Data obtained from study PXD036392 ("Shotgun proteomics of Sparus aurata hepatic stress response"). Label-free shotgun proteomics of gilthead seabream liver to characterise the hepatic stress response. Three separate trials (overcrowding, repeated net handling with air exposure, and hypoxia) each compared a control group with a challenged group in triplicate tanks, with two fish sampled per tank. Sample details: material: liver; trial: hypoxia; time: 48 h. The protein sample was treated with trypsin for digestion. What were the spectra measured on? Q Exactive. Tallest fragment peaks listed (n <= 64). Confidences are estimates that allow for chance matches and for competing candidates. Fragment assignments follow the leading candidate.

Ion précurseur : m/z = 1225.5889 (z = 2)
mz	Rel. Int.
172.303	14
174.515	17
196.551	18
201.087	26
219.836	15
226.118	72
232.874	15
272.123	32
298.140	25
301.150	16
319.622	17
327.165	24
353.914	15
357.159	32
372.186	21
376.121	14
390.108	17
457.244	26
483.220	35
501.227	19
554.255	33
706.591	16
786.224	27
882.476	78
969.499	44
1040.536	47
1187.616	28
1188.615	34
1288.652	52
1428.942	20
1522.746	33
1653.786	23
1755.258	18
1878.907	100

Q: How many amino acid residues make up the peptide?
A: Length: 23 residues.

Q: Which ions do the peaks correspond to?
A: 457.244 (y3); 882.476 (y7); 969.499 (y8); 1040.536 (y9); 1187.616 (y10); 1288.652 (y11); 1522.746 (y13); 1653.786 (y14); 1878.907 (y16); 201.087 (b2); 272.123 (b3); 501.227 (b6); 483.220 (b6-H2O); 554.255 (b7-H2O); 226.118 (int. PQ); 301.150 (int. AATG); 327.165 (int. PTQ); 357.159 (int. PQM); 1188.615 (y10 iso1)

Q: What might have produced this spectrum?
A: AEAATGAPQMSFTFASPTQVYFK - confident, 99%

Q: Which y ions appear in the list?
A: y3, y7, y8, y9, y10, y11, y13, y14 and y16.

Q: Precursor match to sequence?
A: The calculated value is m/z 1225.5885, and the resulting error is +0.3 ppm.